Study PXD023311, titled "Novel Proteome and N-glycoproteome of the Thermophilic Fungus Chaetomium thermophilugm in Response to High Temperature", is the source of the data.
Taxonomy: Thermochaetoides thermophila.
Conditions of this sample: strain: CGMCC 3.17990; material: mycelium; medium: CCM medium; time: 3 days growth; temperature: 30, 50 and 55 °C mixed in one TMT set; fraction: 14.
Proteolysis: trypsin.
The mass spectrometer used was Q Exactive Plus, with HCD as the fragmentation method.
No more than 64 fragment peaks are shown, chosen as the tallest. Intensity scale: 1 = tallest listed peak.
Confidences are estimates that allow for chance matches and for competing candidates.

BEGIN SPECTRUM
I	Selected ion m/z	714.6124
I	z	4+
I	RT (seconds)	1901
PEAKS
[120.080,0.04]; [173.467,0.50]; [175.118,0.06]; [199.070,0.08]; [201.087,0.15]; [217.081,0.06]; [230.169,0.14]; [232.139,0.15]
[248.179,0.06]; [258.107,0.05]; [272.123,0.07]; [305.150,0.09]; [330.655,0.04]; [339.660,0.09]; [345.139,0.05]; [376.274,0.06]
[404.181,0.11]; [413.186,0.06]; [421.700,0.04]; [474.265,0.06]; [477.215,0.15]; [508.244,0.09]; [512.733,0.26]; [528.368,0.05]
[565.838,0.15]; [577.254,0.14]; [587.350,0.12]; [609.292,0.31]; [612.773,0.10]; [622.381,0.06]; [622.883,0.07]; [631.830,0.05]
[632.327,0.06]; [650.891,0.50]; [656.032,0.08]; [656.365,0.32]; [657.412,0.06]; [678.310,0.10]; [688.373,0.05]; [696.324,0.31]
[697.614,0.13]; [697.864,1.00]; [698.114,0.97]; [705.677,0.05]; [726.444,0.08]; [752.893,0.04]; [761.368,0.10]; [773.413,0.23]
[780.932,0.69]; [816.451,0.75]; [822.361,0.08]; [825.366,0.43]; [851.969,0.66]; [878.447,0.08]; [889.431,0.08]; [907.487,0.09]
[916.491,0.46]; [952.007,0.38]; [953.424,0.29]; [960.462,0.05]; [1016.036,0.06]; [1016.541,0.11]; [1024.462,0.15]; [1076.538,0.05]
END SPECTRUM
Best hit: (tmt)-M(ox)MTSEQAEAAMEGLK(tmt)GEIIEGR
ID confidence: 0.75
Competing matches: (tmt)-MM(ox)TSEQAEAAMEGLK(tmt)GEIIEGR - 0.25
Source protein: RRM domain-containing protein (CTHT_0062190, G0SE27)
Protein's organism: Chaetomium thermophilum
Explained peaks for the leading candidate: [(175.118, "y1"), (199.070, "int SE-H2O"), (201.087, "int AE"), (217.081, "int SE"), (230.169, "tag ion"), (232.139, "y2"), (258.107, "int EQ"), (272.123, "int AEA"), (345.139, "int SEQ"), (474.265, "y4"), (508.244, "b2"), (528.368, "int GLK(tmt)"), (565.838, "y8 2+"), (587.350, "y5"), (609.292, "b3"), (622.381, "y9 2+"), (622.883, "y9 2+ isotope"), (632.327, "b4-CH4SO"), (650.891, "y10 2+"), (657.412, "int EGLK(tmt)"), (678.310, "b4-H2O"), (696.324, "b4"), (761.368, "b5-CH4SO"), (773.413, "y7"), (780.932, "y12 2+"), (816.451, "y13 2+"), (825.366, "b5"), (851.969, "y14 2+"), (889.431, "b6-CH4SO"), (907.487, "y15-H2O 2+"), (916.491, "y15 2+"), (952.007, "y16 2+"), (953.424, "b6"), (960.462, "b7-CH4SO"), (1016.036, "y17 2+"), (1016.541, "y17 2+ isotope"), (1024.462, "b7")]